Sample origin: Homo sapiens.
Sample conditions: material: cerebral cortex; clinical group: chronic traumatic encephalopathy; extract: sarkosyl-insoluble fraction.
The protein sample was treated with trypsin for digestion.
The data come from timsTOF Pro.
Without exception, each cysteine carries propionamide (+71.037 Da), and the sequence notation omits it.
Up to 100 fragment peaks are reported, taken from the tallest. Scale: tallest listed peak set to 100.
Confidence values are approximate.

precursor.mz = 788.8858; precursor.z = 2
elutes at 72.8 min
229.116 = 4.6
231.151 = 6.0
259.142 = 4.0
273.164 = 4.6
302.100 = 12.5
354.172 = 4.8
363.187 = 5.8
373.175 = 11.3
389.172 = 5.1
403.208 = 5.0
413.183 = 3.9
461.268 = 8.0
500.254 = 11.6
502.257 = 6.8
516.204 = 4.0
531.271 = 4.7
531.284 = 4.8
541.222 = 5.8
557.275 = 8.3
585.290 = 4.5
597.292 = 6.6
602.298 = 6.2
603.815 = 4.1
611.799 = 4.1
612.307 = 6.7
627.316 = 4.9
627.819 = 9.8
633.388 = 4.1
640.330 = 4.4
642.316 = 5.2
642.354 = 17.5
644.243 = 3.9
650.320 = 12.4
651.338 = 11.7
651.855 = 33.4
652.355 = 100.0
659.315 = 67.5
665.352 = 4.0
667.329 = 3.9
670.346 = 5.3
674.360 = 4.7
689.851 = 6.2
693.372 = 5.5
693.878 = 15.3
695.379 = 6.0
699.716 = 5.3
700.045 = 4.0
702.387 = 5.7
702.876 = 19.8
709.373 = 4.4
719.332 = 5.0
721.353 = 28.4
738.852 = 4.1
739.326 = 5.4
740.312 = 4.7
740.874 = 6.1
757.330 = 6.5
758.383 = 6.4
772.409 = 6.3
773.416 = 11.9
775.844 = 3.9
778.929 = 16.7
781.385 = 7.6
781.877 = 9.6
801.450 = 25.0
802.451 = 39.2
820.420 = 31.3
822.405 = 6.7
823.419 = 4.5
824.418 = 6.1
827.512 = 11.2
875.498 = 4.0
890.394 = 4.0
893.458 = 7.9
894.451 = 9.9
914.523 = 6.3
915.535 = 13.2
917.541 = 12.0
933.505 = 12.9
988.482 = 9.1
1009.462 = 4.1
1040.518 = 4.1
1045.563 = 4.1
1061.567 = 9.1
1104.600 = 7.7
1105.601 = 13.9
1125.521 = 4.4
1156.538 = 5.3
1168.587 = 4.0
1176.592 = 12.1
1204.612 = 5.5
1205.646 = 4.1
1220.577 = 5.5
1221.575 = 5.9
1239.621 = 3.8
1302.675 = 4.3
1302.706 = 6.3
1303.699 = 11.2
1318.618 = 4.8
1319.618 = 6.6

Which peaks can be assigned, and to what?
* 302.10 = b3+
* 363.19 = y3+
* 531.28 = y9++
* 644.24 = b6+
* 650.32 = y5+
* 721.35 = y6+
* 739.33 = b7-H2O+
* 740.31 = b7-NH3+
* 757.33 = b7+
* 820.42 = y7+
* 933.51 = y8+
* 1061.57 = y9+
* 1176.59 = y10+

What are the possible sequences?
1. GEDVDQLVACIESK: very high

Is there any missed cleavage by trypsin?
There are none.

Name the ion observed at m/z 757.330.
What appears at m/z 757.330 is b7+, namely the first 7 residues (GEDVDQL), charge 1+.